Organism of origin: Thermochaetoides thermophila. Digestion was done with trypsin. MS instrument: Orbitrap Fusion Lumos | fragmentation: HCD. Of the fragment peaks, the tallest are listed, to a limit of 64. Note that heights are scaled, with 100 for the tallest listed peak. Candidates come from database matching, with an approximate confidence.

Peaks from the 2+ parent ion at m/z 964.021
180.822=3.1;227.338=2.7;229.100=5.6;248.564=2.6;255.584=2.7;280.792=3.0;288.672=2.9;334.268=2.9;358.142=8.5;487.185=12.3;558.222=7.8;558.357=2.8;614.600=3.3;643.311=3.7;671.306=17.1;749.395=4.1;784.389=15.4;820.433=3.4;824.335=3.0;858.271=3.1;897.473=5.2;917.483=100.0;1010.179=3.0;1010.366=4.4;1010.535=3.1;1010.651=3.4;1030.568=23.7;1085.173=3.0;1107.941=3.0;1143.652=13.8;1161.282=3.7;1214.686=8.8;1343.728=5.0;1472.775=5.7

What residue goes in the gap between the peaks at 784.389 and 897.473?
The interval measures 113.084 and matches leucine or isoleucine (L/I), residue mass 113.084.

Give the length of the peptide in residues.
It has 17 residues.

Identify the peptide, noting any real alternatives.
{"LLPMEEALLPAPTFTQR": 0.99}

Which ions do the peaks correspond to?
| m/z | ion |
|---|---|
| 229.10 | internal PM |
| 358.14 | internal PME |
| 487.19 | internal PMEE |
| 558.22 | internal PMEEA |
| 671.31 | internal PMEEAL |
| 749.40 | y6 |
| 784.39 | b7 |
| 820.43 | y7 |
| 897.47 | b8 |
| 917.48 | y8 |
| 1030.57 | y9 |
| 1143.65 | y10 |
| 1214.69 | y11 |
| 1343.73 | y12 |
| 1472.78 | y13 |